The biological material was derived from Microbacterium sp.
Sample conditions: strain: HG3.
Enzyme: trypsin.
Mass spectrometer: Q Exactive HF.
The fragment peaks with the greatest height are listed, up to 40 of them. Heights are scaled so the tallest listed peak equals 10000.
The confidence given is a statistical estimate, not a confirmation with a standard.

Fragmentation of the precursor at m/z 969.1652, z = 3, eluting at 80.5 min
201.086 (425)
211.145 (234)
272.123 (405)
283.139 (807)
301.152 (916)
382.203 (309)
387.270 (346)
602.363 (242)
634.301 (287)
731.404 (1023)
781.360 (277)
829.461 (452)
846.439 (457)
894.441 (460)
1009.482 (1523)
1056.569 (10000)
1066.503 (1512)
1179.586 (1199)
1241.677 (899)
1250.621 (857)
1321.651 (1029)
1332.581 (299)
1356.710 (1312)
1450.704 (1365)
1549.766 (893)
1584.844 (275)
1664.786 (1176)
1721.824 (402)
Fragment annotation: 602.363 is y5 | 731.404 is y6 | 846.439 is y7 | 1056.569 is y9 | 1241.677 is y11 | 1356.710 is y12 | 1584.844 is y14 | 634.301 is b5 | 781.360 is b6 | 894.441 is b7 | 1009.482 is b8 | 1066.503 is b9 | 1179.586 is b10 | 1250.621 is b11 | 1321.651 is b12 | 1450.704 is b13 | 1549.766 is b14 | 1664.786 is b15 | 1721.824 is b16 | 201.086 is internal-AE | 211.145 is internal-PI | 272.123 is internal-AAE | 301.152 is internal-DGK
What it could be: {"RYQGEFIDGIAAEVDGKPIDELNVTR": "99%"}
Mass error: +4.1 ppm; Intensity explained: 92%; Cleavages seen: 16 of 25; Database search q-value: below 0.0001; Precursor neutral mass: 2904.474 Da; Order not shown by the fragments: R1-E5, P18-I19, L22-R26